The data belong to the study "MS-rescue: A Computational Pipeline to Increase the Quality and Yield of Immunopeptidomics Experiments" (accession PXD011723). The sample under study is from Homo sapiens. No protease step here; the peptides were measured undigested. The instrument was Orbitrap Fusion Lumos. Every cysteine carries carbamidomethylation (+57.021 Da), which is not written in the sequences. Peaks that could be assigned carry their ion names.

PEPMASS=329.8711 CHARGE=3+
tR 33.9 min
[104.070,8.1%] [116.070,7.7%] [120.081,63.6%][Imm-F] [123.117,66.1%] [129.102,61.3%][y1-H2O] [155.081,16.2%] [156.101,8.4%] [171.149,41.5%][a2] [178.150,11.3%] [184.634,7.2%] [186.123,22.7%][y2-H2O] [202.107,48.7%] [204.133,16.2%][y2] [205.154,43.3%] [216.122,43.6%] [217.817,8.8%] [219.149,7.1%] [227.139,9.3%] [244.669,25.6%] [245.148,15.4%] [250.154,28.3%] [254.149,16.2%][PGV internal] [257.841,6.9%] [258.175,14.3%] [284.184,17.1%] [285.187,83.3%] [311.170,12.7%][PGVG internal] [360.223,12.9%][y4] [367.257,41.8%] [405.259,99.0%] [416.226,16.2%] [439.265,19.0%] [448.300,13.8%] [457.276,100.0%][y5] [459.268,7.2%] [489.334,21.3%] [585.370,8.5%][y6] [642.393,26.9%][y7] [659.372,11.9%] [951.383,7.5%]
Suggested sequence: VVFGKPGVGK - 0.99
Modifications: none
Share of listed intensity explained: 35%
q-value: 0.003
Protein's organism: Homo sapiens